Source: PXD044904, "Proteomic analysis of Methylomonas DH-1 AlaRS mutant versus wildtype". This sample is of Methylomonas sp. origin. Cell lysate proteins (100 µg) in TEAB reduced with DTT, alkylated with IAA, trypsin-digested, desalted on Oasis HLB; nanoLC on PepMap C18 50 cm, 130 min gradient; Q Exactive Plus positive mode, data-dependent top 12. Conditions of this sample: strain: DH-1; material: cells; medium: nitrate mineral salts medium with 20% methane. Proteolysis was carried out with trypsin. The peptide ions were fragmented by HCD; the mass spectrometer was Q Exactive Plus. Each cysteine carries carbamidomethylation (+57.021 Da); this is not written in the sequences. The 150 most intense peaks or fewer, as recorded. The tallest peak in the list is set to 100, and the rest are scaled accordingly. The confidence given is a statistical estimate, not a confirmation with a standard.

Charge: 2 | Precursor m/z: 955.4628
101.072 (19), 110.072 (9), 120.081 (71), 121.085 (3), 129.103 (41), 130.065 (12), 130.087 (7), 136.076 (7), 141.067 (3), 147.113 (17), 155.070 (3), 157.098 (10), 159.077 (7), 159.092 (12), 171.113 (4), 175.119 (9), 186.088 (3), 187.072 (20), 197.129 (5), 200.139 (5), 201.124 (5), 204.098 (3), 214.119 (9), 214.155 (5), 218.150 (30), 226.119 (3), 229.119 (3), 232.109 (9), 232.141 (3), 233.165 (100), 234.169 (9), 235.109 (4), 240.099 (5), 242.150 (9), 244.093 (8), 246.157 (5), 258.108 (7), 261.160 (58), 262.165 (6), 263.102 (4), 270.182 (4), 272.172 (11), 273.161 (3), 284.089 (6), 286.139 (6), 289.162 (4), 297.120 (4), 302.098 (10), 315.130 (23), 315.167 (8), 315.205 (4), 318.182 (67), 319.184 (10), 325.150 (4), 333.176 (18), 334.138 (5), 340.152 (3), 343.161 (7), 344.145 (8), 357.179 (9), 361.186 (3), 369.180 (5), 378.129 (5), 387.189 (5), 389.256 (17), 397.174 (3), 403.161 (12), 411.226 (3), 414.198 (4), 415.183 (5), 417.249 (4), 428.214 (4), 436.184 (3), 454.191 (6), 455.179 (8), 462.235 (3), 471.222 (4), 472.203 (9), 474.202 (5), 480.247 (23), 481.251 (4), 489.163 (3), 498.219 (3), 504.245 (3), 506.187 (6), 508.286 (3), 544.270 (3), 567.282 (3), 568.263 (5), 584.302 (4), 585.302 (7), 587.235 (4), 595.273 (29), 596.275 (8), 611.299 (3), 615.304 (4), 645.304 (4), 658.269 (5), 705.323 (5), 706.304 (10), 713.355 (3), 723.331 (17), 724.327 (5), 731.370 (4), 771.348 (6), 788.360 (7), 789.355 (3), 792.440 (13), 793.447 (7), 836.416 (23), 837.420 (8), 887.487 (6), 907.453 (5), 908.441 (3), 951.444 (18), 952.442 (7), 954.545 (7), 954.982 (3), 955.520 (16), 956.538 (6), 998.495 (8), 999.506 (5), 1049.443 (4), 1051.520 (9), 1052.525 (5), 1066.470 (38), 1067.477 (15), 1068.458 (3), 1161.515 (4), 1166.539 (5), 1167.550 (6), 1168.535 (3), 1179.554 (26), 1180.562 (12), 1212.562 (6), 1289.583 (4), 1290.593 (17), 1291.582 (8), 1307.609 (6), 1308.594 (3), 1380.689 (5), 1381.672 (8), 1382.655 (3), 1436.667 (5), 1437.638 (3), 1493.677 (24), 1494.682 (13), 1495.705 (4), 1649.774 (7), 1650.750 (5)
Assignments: {"147.11": "y1 +K", "218.15": "y2 +A", "333.18": "y3 +D", "480.25": "y4 +F", "595.27": "y5 +D", "723.33": "y6 +Q", "836.42": "y7 +L", "951.44": "y8 +D", "1066.47": "y9 +D", "1179.55": "y10 +I", "1307.61": "y11 +Q", "1436.67": "y12 +E", "1493.68": "y13 +G", "1649.77": "y15 +GV", "261.16": "b2 +FI", "318.18": "b3 +G", "417.25": "b4 +V", "731.37": "b7 +GEQ", "129.10": "y1-H2O", "130.09": "y1-NH3", "200.14": "y2-H2O", "201.12": "y2-NH3", "315.17": "y3-H2O", "462.24": "y4-H2O", "705.32": "y6-H2O", "706.30": "y6-NH3", "1049.44": "y9-NH3", "1290.59": "y11-NH3", "645.30": "y11-H2O^2", "788.36": "y14-NH3^2", "585.30": "b6-H2O", "233.17": "a2", "389.26": "a4", "157.10": "int(GV)", "159.08": "int(GE-CO)", "171.11": "int(IG)", "187.07": "int(GE)", "214.12": "int(GVG)", "214.16": "int(QI-CO)", "229.12": "int(ID)", "235.11": "int(DF-CO)", "240.10": "int(EQ-H2O)", "242.15": "int(QI)", "244.09": "int(QD)", "258.11": "int(EQ)", "263.10": "int(DF)", "270.18": "int(IGV)", "286.14": "int(VGE)", "297.12": "int(GEQ-H2O)", "315.13": "int(GEQ)", "334.14": "int(FDA)", "343.16": "int(GVGE)", "344.15": "int(IDD)", "357.18": "int(QID)", "378.13": "int(DFD)", "414.20": "int(VGEQ)", "428.21": "int(GEQI)", "472.20": "int(QIDD)", "504.25": "int(LQDF)", "506.19": "int(QDFD)", "101.07": "Imm-Q", "120.08": "Imm-F", "121.09": "Imm-F M+1", "234.17": "a2 M+1", "262.17": "b2 M+1", "319.18": "b3 M+1", "481.25": "y4 M+1", "596.28": "y5 M+1", "837.42": "y7 M+1", "952.44": "y8 M+1", "1067.48": "y9 M+1", "1180.56": "y10 M+1", "1494.68": "y13 M+1"}
Rank 1: FIGVGEQIDDLQDFDAK (prob. 99%)
Elemental formula: C85H128N20O30
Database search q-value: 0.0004
Protein match: Signal recognition particle receptor FtsY (ftsY, A0AA91I556)
Position in protein: 627-643
Measured neutral mass: 1908.911 Da
Residues whose order the peaks leave open: F1-I2